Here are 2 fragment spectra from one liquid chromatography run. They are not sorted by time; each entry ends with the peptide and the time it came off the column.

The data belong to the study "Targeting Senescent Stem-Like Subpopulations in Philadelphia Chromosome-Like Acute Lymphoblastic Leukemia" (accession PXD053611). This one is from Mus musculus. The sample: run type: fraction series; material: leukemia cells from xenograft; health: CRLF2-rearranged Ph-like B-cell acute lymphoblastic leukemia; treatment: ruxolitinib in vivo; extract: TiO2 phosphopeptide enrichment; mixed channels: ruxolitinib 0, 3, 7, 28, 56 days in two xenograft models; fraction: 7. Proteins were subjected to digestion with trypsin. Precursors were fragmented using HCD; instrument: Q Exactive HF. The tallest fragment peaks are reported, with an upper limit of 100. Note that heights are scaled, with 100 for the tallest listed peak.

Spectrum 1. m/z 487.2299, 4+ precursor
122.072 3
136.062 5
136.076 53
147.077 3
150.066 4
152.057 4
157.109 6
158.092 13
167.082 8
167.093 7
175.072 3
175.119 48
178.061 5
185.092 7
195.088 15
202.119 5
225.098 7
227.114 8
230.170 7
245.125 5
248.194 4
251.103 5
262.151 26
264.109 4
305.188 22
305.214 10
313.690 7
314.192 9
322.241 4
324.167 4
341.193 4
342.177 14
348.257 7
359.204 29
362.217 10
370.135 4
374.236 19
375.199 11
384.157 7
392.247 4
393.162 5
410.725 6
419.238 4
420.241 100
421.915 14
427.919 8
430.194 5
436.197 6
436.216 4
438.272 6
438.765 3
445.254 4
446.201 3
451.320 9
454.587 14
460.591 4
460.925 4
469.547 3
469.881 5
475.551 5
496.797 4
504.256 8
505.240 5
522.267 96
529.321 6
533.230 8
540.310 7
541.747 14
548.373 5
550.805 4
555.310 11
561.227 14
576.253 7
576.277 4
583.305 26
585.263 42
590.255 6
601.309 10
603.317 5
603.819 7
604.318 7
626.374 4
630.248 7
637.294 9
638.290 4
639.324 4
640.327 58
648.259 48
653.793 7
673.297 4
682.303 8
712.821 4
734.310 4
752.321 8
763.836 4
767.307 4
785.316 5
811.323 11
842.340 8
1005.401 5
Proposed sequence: [+304.2071]-DYGHSSSRDDYPSR
Chance of being right: 0.99
Marked peaks: Imm-Y (136.08), int SS-CO (147.08), y1-H2O (157.11), y1-NH3 (158.09), int PS-H2O (167.08), int GH-CO (167.09), int SS (175.07), y1 (175.12), int PS (185.09), int GH (195.09), int HS (225.10), y2-NH3 (245.13), y2 (262.15), tag ion (305.21), y3-H2O (341.19), y3-NH3 (342.18), y3 (359.20), a1 (392.25), b1 (420.24), y11^3+ (436.20), y7-NH3^2+ (446.20), b10^3+ (475.55), y4-H2O (504.26), y4-NH3 (505.24), y4 (522.27), y9-NH3^2+ (533.23), y9^2+ (541.75), a2 (555.31), y10-H2O^2+ (576.25), b2 (583.31), y10^2+ (585.26), y5 (637.29), b3 (640.33), y11^2+ (653.79), y12-H2O^2+ (673.30), y12^2+ (682.30), b10^2+ (712.82), y6-H2O (734.31), y6 (752.32), y13^2+ (763.84)
Retention time: 15.7 min

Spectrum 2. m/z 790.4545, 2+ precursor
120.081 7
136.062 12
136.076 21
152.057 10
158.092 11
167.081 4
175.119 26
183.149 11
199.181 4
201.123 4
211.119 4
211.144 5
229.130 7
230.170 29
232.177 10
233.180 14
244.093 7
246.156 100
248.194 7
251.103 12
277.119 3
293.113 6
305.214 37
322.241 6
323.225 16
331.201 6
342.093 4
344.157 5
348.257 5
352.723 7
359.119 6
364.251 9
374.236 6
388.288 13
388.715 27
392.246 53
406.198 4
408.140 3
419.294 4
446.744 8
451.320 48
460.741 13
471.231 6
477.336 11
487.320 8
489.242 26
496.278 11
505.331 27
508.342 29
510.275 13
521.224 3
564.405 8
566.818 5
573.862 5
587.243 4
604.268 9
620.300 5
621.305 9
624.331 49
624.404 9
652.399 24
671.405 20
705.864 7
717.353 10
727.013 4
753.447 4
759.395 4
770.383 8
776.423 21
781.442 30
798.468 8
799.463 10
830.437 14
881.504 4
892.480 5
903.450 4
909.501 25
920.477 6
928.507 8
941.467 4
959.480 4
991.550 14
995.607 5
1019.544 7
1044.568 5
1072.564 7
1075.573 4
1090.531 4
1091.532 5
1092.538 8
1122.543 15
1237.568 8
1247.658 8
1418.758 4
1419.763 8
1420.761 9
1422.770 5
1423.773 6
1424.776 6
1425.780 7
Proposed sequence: [+304.2071]-SLFEQYGK[+304.2071]
Chance of being right: 0.99
Marked peaks: Imm-F (120.08), Imm-Y (136.08), tag ion (305.21), a1 (364.25), b1 (392.25), y1 (451.32), a2 (477.34), b2-H2O (487.32), b2 (505.33), y2 (508.34), a3 (624.40), b3 (652.40), y3 (671.41), a4 (753.45), b4 (781.44), y4 (799.46), a5 (881.50), b5-NH3 (892.48), b5 (909.50), y5 (928.51), a6 (1044.57), b6 (1072.56), y6 (1075.57)
Further peaks fit a co-eluting peptide: [+304.2071]-RAEDGSVIDYELIDQDAR (3+), giving y1 (175.12), y2 (246.16), y4 (489.24), y5 (604.27), y6 (717.35), b4 (776.42), y7 (830.44), b6 (920.48), y8 (959.48), b7 (1019.54), y9 (1122.54), y10 (1237.57), b9 (1247.66)
Retention time: 71.3 min